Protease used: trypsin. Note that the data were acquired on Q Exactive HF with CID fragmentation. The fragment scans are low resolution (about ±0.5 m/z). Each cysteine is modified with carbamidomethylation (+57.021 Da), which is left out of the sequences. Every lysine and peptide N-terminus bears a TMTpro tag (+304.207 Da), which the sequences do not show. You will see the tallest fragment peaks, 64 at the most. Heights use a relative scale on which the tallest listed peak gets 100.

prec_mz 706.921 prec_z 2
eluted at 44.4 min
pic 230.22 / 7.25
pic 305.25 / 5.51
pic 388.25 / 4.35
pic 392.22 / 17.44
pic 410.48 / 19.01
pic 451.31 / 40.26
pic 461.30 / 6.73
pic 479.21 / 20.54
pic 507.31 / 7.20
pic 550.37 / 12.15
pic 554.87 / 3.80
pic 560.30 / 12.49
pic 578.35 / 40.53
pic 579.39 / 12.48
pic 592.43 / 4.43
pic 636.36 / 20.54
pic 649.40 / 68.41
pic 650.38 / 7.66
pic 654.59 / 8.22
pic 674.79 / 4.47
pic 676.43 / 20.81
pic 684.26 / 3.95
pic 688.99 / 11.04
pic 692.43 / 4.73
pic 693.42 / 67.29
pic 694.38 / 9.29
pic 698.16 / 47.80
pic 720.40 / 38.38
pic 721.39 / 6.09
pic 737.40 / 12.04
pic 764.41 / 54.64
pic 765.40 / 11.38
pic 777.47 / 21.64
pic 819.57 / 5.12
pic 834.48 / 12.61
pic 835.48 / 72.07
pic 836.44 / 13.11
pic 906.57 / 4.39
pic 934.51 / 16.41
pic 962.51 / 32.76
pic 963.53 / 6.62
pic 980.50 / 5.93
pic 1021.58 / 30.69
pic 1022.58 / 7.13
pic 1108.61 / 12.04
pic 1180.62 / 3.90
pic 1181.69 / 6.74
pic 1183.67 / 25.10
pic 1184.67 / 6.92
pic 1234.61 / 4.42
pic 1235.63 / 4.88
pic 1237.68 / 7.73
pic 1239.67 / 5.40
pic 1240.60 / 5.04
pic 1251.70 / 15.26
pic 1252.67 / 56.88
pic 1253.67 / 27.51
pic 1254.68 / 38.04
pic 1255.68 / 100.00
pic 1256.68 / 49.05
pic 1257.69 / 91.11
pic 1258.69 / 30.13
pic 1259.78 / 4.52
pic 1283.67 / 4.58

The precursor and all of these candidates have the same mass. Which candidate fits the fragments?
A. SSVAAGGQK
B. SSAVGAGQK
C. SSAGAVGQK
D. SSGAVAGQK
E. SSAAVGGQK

A, which is SSVAAGGQK.

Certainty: secure, 99%
Peaks accounted for:
392.22,b1
451.31,y1 or a2
461.30,b2-H2O
479.21,b2
550.37,a3
560.30,b3-H2O
578.35,b3
579.39,y2
636.36,y3
649.40,b4
650.38,b4 M+1
676.43,y4-NH3
692.43,a5
693.42,y4
694.38,y4 M+1
698.16,precursor-H2O^2
720.40,b5
721.39,b5 M+1
764.41,y5
765.40,y5 M+1
777.47,b6
834.48,b7
835.48,y6
836.44,y6 M+1
934.51,y7
962.51,b8
963.53,b8 M+1
1021.58,y8
1022.58,y8 M+1